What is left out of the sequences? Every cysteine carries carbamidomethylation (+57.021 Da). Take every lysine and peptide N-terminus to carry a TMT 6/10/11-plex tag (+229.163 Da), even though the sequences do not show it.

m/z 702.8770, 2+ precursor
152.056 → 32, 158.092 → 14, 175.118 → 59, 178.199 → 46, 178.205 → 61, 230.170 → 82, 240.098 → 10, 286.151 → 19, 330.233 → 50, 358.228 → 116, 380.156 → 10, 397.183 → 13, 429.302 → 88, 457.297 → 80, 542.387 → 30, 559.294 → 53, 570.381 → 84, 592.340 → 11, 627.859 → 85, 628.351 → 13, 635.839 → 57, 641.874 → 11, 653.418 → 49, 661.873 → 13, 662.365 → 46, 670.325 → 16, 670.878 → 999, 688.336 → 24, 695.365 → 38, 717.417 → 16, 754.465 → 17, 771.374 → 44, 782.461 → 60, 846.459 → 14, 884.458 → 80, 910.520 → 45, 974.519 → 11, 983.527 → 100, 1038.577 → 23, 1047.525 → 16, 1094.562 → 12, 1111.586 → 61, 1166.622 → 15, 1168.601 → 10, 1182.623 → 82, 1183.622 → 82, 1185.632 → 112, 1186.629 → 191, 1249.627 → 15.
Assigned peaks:
175.118 → y1+
559.294 → y4+
688.336 → y5+
1047.525 → y8+
358.228 → b1+
457.297 → b2+
570.381 → b3+
717.417 → b4+
846.459 → b5+
974.519 → b6+
158.092 → y1-NH3+
286.151 → y2-NH3+
670.325 → y5-H2O+
771.374 → y6-CH4SO+
884.458 → y7-CH4SO+
983.527 → y8-CH4SO+
653.418 → b4-CH4SO+
782.461 → b5-CH4SO+
910.520 → b6-CH4SO+
1038.577 → b7-CH4SO+
330.233 → a1+
429.302 → a2+
542.387 → a3+
670.878 → prec-CH4SO++
230.170 → intact tag
Call: QVLM(ox)EQQQR, 99%
Precursor mass error: +0.0 ppm
Matched intensity: 67%
Backbone bonds with an ion: 7 of 8

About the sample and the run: The sample analysed here came from Mus musculus. The sample: run type: fraction series; material: liver; genotype: Hlcs floxed; time: 24 h fasted; tmt mix: eGFP-injected control and iCre-injected Hlcs liver knockout; fraction: 20. For digestion, trypsin was used. Tandem mass spectra were obtained on Orbitrap Fusion Lumos by means of HCD fragmentation.